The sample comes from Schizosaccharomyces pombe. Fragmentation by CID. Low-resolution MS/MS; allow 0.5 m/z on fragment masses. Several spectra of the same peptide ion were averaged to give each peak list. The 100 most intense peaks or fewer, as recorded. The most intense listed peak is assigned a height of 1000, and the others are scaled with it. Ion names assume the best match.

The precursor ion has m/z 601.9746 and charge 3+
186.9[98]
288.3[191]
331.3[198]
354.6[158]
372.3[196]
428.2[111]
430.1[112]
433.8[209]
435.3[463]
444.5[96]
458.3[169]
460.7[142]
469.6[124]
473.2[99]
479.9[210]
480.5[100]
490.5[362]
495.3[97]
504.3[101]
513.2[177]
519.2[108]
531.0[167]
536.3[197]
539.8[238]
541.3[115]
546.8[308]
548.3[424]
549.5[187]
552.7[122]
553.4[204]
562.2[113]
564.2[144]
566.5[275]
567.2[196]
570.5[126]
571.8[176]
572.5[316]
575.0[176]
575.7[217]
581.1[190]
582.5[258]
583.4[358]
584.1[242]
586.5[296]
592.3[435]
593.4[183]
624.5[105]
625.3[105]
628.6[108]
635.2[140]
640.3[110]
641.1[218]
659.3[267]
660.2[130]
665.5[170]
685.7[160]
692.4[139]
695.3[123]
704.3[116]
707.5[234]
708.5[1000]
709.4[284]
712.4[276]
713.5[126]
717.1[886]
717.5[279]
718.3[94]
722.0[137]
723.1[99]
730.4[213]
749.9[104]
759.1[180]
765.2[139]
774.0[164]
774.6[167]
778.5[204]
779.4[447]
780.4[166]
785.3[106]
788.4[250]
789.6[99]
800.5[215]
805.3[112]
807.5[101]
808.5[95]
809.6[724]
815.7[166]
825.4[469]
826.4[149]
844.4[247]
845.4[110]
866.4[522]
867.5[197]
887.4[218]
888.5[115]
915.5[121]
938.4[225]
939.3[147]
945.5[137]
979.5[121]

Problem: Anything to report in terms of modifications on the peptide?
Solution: Yes, carbamidomethylation on C13 and oxidation on M15.

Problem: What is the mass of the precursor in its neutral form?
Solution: 1802.902 Da, where the mass equals 3 times (m/z − 1.00728).

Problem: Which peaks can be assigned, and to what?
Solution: 288.3 y2, 435.3 y3, 490.5 y8²⁺, 546.8 y9²⁺, 548.3 y4, 582.5 y10²⁺, 708.5 y5, 709.4 y5 isotope, 712.4 b8, 713.5 b8 isotope, 717.1 y13²⁺, 759.1 b15²⁺, 774.0 y14²⁺, 779.4 y6, 780.4 y6 isotope, 809.6 y15²⁺, 825.4 b9, 826.4 b9 isotope, 866.4 y7, 867.5 y7 isotope, 979.5 y8

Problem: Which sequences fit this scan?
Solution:
1. GEANPTAAILSAC[Carbamidomethyl]LM[Oxidation]LR | 99%

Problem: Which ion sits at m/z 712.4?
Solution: m/z 712.4 represents b8, namely the first 8 residues (GEANPTAA), charge 1+.

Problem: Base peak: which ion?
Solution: m/z 708.5 is y5: the last 5 residues (CLMLR), charge 1+.

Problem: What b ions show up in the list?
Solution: b8, b9 and b15.